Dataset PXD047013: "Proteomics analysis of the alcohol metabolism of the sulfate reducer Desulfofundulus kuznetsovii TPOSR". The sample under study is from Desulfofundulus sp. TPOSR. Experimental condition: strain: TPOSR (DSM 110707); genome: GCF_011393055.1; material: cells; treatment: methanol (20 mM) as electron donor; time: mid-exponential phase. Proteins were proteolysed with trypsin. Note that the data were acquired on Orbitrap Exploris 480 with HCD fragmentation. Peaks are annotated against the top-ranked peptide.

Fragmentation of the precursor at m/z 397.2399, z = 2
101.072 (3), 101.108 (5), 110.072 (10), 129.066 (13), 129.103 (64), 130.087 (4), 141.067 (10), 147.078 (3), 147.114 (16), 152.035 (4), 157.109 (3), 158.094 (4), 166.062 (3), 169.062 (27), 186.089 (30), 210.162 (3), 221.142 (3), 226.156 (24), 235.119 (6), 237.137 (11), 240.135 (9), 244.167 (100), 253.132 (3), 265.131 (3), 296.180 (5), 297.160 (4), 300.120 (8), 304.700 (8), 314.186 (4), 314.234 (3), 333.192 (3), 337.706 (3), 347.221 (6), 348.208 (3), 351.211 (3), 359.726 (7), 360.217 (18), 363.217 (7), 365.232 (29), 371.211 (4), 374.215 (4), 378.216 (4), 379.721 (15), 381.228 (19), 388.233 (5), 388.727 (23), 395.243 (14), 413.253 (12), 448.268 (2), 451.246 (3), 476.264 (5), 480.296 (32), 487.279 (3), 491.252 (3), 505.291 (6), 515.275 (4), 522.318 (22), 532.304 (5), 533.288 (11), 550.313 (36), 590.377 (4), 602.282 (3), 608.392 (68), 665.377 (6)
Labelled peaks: immonium Q (101.072) | immonium K (101.108) | immonium H (110.072) | y1-H2O (129.103) | y1-NH3 (130.087) | y1 (147.114) | a2 (158.094) | b2-NH3 (169.062) | b2 (186.089) | y2-H2O (226.156) | HP internal (235.119) | VH internal (237.137) | y2 (244.167) | b3-NH3 (297.160) | y5++ (304.700) | b3 (314.186) | y6-NH3++ (360.217) | y3-H2O (363.217) | KVH internal (365.232) | y3 (381.228) | parent-H2O++ (388.233) | parent-NH3++ (388.727) | b4-H2O (395.243) | b4 (413.253) | y4 (480.296) | a5 (522.318) | b5-H2O (532.304) | b5-NH3 (533.288) | b5 (550.313) | y5 (608.392)
Sequence: GQKVHPK, very strong
Mods: none | Molecular formula: C35H60N12O9 | Error: +5.8 ppm | Explained intensity: 79% | Bond coverage: 5 of 6 | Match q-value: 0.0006 | Residues whose order the peaks leave open: G1-Q2